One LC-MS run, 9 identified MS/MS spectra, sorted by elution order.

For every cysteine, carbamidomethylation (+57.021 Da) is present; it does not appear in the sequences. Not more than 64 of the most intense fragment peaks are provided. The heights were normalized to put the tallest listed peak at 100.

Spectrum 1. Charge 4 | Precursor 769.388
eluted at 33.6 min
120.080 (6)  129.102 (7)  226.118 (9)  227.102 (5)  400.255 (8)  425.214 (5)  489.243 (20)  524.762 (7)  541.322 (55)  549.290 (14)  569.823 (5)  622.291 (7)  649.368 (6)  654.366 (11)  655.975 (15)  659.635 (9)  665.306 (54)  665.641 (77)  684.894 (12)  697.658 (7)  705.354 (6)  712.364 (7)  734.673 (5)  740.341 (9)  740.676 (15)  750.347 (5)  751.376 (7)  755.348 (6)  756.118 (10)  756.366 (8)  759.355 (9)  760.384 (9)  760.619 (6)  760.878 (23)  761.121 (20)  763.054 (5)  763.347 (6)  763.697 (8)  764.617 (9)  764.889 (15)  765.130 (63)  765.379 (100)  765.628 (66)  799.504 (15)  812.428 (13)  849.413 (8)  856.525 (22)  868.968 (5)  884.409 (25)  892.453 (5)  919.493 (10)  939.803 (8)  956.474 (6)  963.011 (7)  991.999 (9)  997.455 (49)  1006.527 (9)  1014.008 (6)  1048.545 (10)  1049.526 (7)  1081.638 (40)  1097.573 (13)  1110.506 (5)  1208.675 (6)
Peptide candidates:
1) SRPELEHQASGTKDACPEPQGPSLLTLR - probable, 90%
Monoisotopic mass: 3073.5251 Da
Matched intensity: 69%
Precursor neutral mass: 3073.523 Da
Fragment ions:
765.38	precursor-NH3++++ isotope
665.64	b18+++ isotope
765.63	precursor-NH3++++ 2nd isotope
765.13	precursor-NH3++++
541.32	y10++
665.31	b18+++
997.46	b18++
1081.64	y10+
884.41	b16++
856.53	y8+
489.24	b8++
740.68	b20+++ isotope
764.89	precursor-H2O++++
799.50	y7+
654.37	y12++
759.36	b21+++
226.12	internal PQ
740.34	b20+++
400.26	y7++
622.29	b17+++
712.36	b6+
1049.53	y20++
524.76	b9++
697.66	b19+++
1014.01	y19++
425.21	b7++
227.10	internal PE

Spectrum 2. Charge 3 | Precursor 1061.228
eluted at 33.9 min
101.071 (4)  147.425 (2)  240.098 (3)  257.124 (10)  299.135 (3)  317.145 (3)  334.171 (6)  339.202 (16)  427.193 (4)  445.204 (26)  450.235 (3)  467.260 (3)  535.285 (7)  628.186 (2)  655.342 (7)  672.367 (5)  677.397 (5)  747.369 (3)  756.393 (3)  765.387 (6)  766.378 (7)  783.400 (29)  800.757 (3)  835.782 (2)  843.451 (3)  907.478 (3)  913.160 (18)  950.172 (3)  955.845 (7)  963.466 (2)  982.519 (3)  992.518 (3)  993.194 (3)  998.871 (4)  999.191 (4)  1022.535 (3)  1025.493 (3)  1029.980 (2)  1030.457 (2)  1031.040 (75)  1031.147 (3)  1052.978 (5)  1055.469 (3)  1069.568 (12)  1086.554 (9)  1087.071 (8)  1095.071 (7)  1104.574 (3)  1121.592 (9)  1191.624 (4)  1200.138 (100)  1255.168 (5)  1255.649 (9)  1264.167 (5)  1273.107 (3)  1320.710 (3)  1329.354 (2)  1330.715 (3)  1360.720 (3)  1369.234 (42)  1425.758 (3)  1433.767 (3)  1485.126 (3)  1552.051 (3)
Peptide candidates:
1) TSQQPLQPIQPPQNLSVQQPPKQQSQEK - probable, 90%
Monoisotopic mass: 3180.6527 Da
Matched intensity: 80%
Precursor neutral mass: 3180.662 Da
Fragment ions:
1200.14	y21++
1031.04	y18++
1369.23	y24++
783.40	b7+
445.20	b4+
339.20	internal QPL
1069.57	y9+
257.12	internal QQ
1121.59	b10+
1086.55	y19-NH3++
1255.65	y22-NH3++
1095.07	y19++
766.38	b7-NH3+
955.85	y25+++
655.34	b6+
535.29	y9++
765.39	b7-H2O+
1264.17	y22++
677.40	internal PLQPIQ
1255.17	y22-H2O++
101.07	imm. Q
1191.62	y21-NH3++
427.19	b4-H2O+
317.15	b3+
467.26	internal QQPL
982.52	y17++
1360.72	y24-NH3++
747.37	y6+
1104.57	b10-NH3+
1425.76	b13-H2O+
1022.54	y18-NH3++
756.39	y13++
299.14	b3-H2O+
1320.71	y23++

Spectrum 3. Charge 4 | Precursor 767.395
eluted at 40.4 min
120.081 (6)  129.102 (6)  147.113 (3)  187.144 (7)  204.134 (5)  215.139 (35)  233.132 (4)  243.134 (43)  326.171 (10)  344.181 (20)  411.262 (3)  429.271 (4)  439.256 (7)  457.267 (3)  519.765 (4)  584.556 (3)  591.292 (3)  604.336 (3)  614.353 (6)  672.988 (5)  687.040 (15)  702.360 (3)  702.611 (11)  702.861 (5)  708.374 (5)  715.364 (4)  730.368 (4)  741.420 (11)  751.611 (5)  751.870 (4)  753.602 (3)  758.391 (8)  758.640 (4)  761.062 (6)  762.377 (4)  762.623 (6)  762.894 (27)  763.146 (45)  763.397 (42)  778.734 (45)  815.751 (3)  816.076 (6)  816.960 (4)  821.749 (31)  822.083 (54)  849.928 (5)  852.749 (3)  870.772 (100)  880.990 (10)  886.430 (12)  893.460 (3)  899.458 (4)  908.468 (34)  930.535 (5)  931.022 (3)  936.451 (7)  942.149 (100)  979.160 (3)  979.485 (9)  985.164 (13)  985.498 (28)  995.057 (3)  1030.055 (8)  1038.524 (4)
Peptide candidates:
1) IETLFEPDEERPEPPRTVVMQGAAGIGK - probable, 90%
Monoisotopic mass: 3065.5492 Da
Matched intensity: 76%
Precursor neutral mass: 3065.551 Da
Fragment ions:
942.15	y26+++
870.77	y24+++
822.08	y23+++ isotope
778.73	y22+++
763.15	precursor-NH3++++
243.13	b2+
763.40	precursor-NH3++++ isotope
215.14	a2+
908.47	y25+++
821.75	y23+++
985.50	y27+++ isotope
762.89	precursor-H2O++++
344.18	b3+
985.16	y27+++
741.42	y15++
326.17	b3-H2O+
439.26	b4-H2O+
129.10	y1-H2O+
120.08	imm. F
204.13	y2+
715.36	b6-H2O+
429.27	a4+
457.27	b4+
147.11	y1+
604.34	b5+

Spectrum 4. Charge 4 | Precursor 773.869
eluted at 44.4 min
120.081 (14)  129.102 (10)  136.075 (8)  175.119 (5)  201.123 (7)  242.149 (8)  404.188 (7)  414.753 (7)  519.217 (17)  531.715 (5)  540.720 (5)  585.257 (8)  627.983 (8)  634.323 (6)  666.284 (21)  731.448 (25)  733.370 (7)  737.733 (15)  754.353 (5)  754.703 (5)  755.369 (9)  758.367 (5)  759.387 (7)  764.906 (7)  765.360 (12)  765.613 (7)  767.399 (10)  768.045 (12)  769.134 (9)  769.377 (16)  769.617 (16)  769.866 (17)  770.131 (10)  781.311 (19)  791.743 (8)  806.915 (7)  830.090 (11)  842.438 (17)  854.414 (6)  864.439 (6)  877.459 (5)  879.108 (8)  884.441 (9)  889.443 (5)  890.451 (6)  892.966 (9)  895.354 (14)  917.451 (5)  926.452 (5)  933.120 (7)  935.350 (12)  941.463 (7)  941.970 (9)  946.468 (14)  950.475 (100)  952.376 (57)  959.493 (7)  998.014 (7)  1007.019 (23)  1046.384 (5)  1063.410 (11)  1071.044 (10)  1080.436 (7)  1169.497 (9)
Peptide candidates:
1) LGFKATLPPFMHNTGATDLQGNDFDNDR - secure, 99%
Monoisotopic mass: 3091.4458 Da
Matched intensity: 62%
Precursor neutral mass: 3091.447 Da
Fragment ions:
950.48	b18++
952.38	y8+
731.45	b7+
1007.02	b19++
666.28	y5+
781.31	y6+
769.87	precursor-NH3++++ isotope
842.44	b16++
519.22	y4+
769.62	precursor-NH3++++
120.08	imm. F
895.35	y7+
935.35	y8-NH3+
1063.41	y9-NH3+
1071.04	b20++
884.44	b17-NH3++
892.97	b17++
941.97	b18-NH3++
242.15	internal LQ
1080.44	y9+
806.92	b15++
414.75	b8++
941.46	b18-H2O++
998.01	b19-H2O++
404.19	y3+
733.37	b21+++
175.12	y1+
540.72	y9++
531.72	y9-H2O++

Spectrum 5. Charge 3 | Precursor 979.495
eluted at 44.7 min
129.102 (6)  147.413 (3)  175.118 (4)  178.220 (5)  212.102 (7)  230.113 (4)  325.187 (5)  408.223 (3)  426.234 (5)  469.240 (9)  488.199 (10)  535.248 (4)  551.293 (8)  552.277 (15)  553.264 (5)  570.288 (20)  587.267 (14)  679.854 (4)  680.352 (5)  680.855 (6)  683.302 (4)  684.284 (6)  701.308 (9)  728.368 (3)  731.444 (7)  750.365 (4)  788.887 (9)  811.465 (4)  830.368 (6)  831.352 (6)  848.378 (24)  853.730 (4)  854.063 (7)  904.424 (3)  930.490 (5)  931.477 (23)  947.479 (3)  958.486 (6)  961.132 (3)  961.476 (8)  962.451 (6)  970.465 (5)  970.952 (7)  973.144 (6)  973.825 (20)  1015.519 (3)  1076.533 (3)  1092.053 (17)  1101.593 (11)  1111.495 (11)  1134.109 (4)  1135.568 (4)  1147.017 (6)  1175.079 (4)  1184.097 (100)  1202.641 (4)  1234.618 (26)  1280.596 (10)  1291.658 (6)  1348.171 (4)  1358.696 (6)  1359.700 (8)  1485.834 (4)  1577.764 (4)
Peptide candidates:
1) GSPNLTPSPQPMEDGLLTPEAVTKDVSR - probable, 90%
Monoisotopic mass: 2935.4597 Da
Matched intensity: 56%
Precursor neutral mass: 2935.463 Da
Fragment ions:
1184.10	y22++
1234.62	y23++
931.48	y26+++
570.29	b6+
973.83	precursor-NH3+++
1092.05	y20++
552.28	b6-H2O+
1101.59	y10+
469.24	b5+
961.48	b10-H2O+
551.29	y10++
212.10	internal PN
962.45	b10-NH3+
325.19	internal PNL
426.23	internal PNLT
553.26	b6-NH3+
1135.57	y21++
1175.08	y22-H2O++
230.11	y4-NH3++
1485.83	y14+
1348.17	y25++
175.12	y1+
1202.64	y11+
1076.53	b11+

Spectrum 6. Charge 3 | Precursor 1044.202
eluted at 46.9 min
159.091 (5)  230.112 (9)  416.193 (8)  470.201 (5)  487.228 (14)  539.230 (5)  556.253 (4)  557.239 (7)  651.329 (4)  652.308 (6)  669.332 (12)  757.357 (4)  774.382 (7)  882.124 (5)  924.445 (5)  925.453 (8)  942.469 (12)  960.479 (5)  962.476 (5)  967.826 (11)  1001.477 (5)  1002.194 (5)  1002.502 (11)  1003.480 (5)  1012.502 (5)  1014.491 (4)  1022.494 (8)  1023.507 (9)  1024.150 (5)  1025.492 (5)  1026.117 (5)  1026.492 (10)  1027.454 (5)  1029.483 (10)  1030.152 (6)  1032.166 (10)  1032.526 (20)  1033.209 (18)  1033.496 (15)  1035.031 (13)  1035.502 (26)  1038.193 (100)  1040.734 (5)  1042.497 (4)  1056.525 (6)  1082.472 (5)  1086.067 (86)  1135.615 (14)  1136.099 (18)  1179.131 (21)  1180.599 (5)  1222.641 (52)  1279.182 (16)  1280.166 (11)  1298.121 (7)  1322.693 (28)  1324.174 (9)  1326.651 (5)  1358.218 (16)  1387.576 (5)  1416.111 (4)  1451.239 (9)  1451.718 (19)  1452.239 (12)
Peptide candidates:
1) QTWASISSVPWAQTISEKKPGGSLWETR - probable, 90%
Monoisotopic mass: 3129.5883 Da
Matched intensity: 56%
Precursor neutral mass: 3129.584 Da
Fragment ions:
1038.19	precursor-H2O+++
1086.07	y19++
1222.64	y22++
1322.69	y24++
1179.13	y21++
1279.18	y23++
1358.22	y25++
1135.62	y20++
487.23	b4+
669.33	b6-H2O+
942.47	b9-H2O+
1002.50	y9+
230.11	b2+
1451.24	y26++
416.19	b3+
557.24	b5-NH3+
774.38	b7+
1056.53	b19-NH3++
159.09	imm. W
470.20	b4-NH3+
960.48	b9+
757.36	b7-NH3+
556.25	b5-H2O+

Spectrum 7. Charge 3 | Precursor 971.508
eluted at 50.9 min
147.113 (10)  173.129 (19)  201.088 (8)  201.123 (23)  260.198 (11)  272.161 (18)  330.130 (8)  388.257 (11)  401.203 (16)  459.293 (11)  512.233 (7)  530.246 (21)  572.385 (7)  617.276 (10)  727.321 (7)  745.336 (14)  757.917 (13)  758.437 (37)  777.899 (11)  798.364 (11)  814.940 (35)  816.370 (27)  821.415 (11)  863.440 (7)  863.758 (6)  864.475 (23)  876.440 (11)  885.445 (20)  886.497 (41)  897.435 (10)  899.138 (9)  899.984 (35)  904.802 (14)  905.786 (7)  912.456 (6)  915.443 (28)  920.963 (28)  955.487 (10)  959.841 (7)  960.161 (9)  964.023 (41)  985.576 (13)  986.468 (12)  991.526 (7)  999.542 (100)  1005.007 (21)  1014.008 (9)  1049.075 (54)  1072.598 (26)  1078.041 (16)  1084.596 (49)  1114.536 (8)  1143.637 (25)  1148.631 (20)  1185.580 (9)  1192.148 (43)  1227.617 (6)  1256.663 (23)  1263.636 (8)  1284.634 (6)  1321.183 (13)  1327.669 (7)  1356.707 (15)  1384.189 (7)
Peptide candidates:
1) SLAEESQAVAQAVNRSQASVQGELAQLK - secure, 99%
Monoisotopic mass: 2911.4999 Da
Matched intensity: 91%
Precursor neutral mass: 2911.502 Da
Fragment ions:
999.54	y19++
1049.08	y20++
1084.60	y21++
1192.15	y23++
886.50	y8+
964.02	y18++
758.44	y7+
899.98	y17++
814.94	y15++
920.96	b18++
915.44	b9+
816.37	b8+
1072.60	y10+
1143.64	y11+
1256.66	y24++
864.48	y16++
201.12	b2+
1005.01	b20-H2O++
530.25	b5+
885.45	b17++
1148.63	y22++
173.13	a2+
272.16	b3+
401.20	b4+
1078.04	b21++
1356.71	y26++
904.80	y26+++
745.34	b7+
757.92	y14++
1321.18	y25++
985.58	y9+
388.26	y3+
260.20	y2+
777.90	b15++
798.36	b8-H2O+
459.29	y4+
876.44	b17-H2O++
821.42	b16++
617.28	b6+
897.44	b9-H2O+
147.11	y1+
1014.01	b20++
1185.58	b12+
1114.54	b11+
330.13	internal AEE
201.09	internal AE
727.32	b7-H2O+
512.23	b5-H2O+
912.46	b18-NH3++
1284.63	b13+
1227.62	b24++

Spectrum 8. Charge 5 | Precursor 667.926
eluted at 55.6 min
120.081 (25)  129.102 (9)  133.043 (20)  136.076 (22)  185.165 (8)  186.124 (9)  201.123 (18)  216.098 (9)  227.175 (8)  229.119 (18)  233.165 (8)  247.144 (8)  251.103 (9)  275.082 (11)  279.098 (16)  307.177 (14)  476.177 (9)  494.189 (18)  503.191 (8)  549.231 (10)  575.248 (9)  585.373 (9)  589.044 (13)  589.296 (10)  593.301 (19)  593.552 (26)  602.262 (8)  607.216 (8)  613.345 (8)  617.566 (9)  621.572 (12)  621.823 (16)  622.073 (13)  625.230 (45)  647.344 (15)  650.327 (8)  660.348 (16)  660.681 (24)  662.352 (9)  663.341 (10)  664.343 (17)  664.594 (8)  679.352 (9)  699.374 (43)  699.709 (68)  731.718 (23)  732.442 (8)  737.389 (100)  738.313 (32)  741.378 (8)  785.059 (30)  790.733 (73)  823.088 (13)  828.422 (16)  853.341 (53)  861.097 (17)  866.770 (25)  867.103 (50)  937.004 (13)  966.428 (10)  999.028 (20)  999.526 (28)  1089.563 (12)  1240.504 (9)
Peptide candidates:
1) YDSQMIDLCNVGFQFYRSLEHFGGKPVK - probable, 90%
Monoisotopic mass: 3334.5903 Da
Matched intensity: 66%
Precursor neutral mass: 3334.594 Da
Fragment ions:
737.39	y19+++
790.73	y20+++
699.71	y18+++ isotope
853.34	b7+
867.10	y22+++ isotope
625.23	b5+
699.37	y18+++
738.31	b6+
999.53	y17++ isotope
120.08	imm. F
866.77	y22+++
136.08	imm. Y
133.04	imm. C(cam)
999.03	y17++
494.19	b4+
229.12	internal ID
201.12	internal SL
828.42	y21+++
279.10	b2+
647.34	y16+++
275.08	internal CN
966.43	b8+
585.37	y6+
251.10	a2+
216.10	internal SQ
129.10	y1-H2O+
186.12	internal GK
476.18	b4-H2O+
1240.50	b10+
732.44	y7+
607.22	b5-H2O+
503.19	internal DLCN

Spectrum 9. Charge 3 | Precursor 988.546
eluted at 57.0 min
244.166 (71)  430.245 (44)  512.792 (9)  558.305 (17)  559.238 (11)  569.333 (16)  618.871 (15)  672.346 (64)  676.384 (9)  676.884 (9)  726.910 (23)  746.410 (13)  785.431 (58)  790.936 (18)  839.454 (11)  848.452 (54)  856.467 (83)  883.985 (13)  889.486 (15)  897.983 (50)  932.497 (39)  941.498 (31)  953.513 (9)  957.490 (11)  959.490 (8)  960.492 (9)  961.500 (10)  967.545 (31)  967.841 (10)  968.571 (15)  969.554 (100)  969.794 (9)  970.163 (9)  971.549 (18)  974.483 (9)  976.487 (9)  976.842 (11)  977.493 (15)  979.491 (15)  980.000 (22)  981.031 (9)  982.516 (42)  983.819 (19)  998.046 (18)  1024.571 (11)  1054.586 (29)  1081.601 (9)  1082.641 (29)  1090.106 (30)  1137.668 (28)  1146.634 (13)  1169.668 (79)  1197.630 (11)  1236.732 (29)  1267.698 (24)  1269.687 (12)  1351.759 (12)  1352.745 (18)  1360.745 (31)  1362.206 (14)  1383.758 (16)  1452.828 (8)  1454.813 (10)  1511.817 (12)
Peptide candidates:
1) AVIQGKQLEGLVDTGADVSIIALNQWPK - secure, 99%
Monoisotopic mass: 2962.6128 Da
Matched intensity: 78%
Precursor neutral mass: 2962.616 Da
Fragment ions:
969.55	y8+
856.47	y7+
1169.67	y10+
244.17	y2+
672.35	y5+
785.43	y6+
848.45	b17++
897.98	b18++
430.25	y3+
932.50	b19-H2O++
1360.75	b26++
941.50	b19++
967.55	b9+
1090.11	b22++
1082.64	y9+
1054.59	b21++
1236.73	b12+
1137.67	b11+
1267.70	b25++
726.91	b14++
998.05	b20++
790.94	b16++
558.31	y4+
569.33	b11++
1383.76	y12+
889.49	b18-NH3++
618.87	b12++
1146.63	b23++
746.41	b15-H2O++
1351.76	b13+
1511.82	y14+
839.45	y7-NH3+
1024.57	b10+
1454.81	y13+
1081.60	b22-NH3++
676.88	b13++ isotope
512.79	b10++
676.38	b13++
1452.83	b14+

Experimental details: Recorded for this sample: run type: standard. Frag. method: HCD. These are synthetic peptides, not a digest.